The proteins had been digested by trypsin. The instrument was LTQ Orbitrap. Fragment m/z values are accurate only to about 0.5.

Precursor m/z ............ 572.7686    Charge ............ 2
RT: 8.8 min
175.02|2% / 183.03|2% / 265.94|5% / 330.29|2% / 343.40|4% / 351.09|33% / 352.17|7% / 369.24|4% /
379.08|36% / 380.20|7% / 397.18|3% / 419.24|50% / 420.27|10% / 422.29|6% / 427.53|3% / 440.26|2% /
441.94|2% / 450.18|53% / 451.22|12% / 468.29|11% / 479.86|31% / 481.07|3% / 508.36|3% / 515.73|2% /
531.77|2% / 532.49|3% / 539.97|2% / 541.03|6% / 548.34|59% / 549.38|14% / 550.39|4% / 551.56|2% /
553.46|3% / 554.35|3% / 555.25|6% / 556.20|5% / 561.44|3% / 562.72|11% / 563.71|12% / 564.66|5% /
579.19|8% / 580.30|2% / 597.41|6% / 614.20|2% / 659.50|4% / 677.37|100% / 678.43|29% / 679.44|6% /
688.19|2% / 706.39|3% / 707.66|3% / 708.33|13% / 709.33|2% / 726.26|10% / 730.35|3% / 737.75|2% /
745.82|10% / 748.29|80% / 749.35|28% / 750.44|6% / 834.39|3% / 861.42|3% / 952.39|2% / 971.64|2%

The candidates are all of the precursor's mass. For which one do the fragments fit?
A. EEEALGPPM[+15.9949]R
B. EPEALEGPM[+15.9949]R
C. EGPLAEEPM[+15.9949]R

Pick C, EGPLAEEPM[+15.9949]R. b and y ions matched to peaks: 6 for A, 6 for B and 12 for C.

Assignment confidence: very high
Fragment assignments:
369.24	a4
379.08	b4-H2O
380.20	b4-H2O iso1
397.18	b4
419.24	y3
420.27	y3 iso1
450.18	b5-H2O
451.22	b5-H2O iso1
468.29	b5
479.86	y8^2
508.36	y9^2
548.34	y4
549.38	y4 iso1
563.71	precursor-H2O^2
579.19	b6-H2O
580.30	b6-H2O iso1
597.41	b6
677.37	y5
678.43	y5 iso1
708.33	b7-H2O
709.33	b7-H2O iso1
726.26	b7
730.35	y6-H2O
748.29	y6
749.35	y6 iso1
861.42	y7